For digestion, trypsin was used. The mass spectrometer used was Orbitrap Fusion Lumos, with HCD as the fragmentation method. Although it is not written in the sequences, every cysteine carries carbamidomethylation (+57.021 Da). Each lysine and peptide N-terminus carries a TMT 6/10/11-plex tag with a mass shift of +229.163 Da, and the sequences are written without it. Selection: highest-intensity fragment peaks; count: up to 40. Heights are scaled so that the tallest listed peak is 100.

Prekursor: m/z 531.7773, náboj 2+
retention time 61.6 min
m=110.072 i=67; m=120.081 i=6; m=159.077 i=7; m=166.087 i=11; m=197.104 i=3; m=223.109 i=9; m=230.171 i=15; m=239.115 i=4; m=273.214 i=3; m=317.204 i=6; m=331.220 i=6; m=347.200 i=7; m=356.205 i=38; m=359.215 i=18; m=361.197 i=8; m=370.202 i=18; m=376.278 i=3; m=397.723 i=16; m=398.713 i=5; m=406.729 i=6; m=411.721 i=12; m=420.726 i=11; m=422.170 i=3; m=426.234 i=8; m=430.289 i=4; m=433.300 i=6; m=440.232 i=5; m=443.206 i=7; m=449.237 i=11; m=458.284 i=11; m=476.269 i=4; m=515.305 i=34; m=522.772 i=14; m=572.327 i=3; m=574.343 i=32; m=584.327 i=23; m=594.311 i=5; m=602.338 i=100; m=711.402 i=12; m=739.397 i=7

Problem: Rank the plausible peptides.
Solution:
1. EVGSHTGF (confidence 0.99)

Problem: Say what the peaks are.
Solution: [(110.072, "Imm-H"), (120.081, "Imm-F"), (159.077, "int TG"), (166.087, "y1"), (223.109, "y2"), (230.171, "whole tag"), (239.115, "int HT"), (331.220, "a1"), (359.215, "b1"), (361.197, "b5-H2O++"), (370.202, "b5++"), (411.721, "b6-H2O++"), (420.726, "b6++"), (430.289, "a2"), (440.232, "b7-H2O++"), (443.206, "y4-H2O"), (449.237, "b7++"), (458.284, "b2"), (515.305, "b3"), (522.772, "parent-H2O++"), (574.343, "a4"), (584.327, "b4-H2O"), (602.338, "b4"), (711.402, "a5"), (739.397, "b5")]

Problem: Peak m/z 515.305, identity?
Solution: The ion observed at m/z 515.305 is b3. It represents the first 3 residues (EVG), charge 1+.

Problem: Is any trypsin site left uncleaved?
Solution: Zero.